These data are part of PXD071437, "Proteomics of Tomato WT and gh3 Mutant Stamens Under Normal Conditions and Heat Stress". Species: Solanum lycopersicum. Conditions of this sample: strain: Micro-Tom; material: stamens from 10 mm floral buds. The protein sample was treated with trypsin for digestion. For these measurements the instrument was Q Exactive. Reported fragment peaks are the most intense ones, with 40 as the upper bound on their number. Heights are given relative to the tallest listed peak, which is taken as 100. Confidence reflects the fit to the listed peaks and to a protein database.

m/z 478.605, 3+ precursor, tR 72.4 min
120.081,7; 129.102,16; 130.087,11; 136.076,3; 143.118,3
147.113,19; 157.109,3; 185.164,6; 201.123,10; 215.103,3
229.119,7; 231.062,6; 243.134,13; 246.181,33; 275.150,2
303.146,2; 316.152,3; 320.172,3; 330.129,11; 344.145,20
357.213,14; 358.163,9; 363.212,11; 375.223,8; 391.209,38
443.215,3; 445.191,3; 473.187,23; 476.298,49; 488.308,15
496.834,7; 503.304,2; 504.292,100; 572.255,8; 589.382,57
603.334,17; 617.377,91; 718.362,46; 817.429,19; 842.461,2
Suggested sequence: RYALLVDDLEVK
Posterior probability: 0.99
Could also be: nothing close
Mods: none; Formula: C65H108N16O20; Explained intensity: 93%; Bond coverage: 10 of 11; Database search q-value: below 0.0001; Protein: Glutaredoxin-dependent peroxiredoxin (TPx1, Q7Y240); Location: 129-140; Taxon: Solanum lycopersicum; Measured neutral mass: 1432.793 Da; Residues the ladder does not order: R1-Y2
Fragment annotation: 129.10 [y1-H2O] | 130.09 [y1-NH3] | 136.08 [immonium Y] | 147.11 [y1] | 201.12 [int(DL-CO)] | 215.10 [int(VD)] | 229.12 [int(DL)] | 231.06 [int(DD)] | 243.13 [int(LE)] | 246.18 [y2] | 303.15 [b2-NH3] | 320.17 [b2] | 330.13 [int(VDD)] | 344.15 [int(DDL)] | 357.21 [y3-H2O] | 358.16 [int(DLE)] | 363.21 [a3] | 375.22 [y3] | 391.21 [b3] | 443.22 [int(LVDD)] | 473.19 [int(DDLE)] | 476.30 [a4] | 488.31 [y4] | 504.29 [b4] | 589.38 [a5] | 603.33 [y5] | 617.38 [b5] | 718.36 [y6] | 817.43 [y7]